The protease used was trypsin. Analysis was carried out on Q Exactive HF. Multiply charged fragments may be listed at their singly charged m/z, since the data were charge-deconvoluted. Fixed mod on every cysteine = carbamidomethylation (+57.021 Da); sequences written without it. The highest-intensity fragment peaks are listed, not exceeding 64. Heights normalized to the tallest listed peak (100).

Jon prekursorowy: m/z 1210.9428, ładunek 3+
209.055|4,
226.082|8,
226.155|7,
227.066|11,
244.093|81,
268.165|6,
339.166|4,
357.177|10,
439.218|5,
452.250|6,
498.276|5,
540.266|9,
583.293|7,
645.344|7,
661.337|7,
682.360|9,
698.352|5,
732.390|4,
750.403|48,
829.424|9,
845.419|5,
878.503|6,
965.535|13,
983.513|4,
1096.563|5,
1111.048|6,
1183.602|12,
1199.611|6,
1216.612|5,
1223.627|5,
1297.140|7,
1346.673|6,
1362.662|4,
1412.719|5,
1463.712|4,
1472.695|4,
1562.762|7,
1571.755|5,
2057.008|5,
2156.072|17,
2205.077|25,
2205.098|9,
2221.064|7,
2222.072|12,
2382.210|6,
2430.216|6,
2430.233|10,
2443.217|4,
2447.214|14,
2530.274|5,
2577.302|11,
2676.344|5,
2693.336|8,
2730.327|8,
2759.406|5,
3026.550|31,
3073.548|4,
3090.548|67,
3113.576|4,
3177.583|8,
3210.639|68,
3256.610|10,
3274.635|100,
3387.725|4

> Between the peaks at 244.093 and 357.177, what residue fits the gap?
The gap equals 113.084 and corresponds to leucine or isoleucine (L/I), which has a residue mass of 113.084.

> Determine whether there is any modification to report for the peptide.
Yes. Modification entry: oxidation on M24.

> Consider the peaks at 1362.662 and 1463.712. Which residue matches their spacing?
The distance between the peaks is 101.050, which fits the residue mass of threonine (T), 101.048.

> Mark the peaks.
{"226.082": "b2-H2O", "226.155": "int PK", "227.066": "b2-NH3", "244.093": "b2", "268.165": "int PGL", "339.166": "b3-H2O", "357.177": "b3", "439.218": "y3", "452.250": "int PSPGL", "498.276": "int PGLMV", "540.266": "y4", "583.293": "int PSPGLM", "645.344": "int PGLMVF", "732.390": "y6-H2O", "750.403": "y6", "878.503": "y7", "965.535": "y8", "1111.048": "y19^2+", "1199.611": "y10", "1216.612": "b22^2+", "1223.627": "y21^2+", "1297.140": "y22^2+", "1346.673": "y23^2+", "1362.662": "y11", "1463.712": "y12", "2221.064": "y19", "2222.072": "y19 iso1", "2382.210": "y21-CH4SO", "2759.406": "y24-CH4SO", "3026.550": "y27-CH4SO", "3073.548": "b28-H2O", "3090.548": "y27", "3113.576": "y28-CH4SO", "3177.583": "y28", "3210.639": "y29-CH4SO", "3256.610": "y29-H2O", "3274.635": "y29", "3387.725": "y30"}

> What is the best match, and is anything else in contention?
DQIPSPGLMVFPKPPSALEYTYSM[+15.9949]SKPLTYEK (85%); else DQIPSPGLM[+15.9949]VFPKPPSALEYTYSMSKPLTYEK (10%)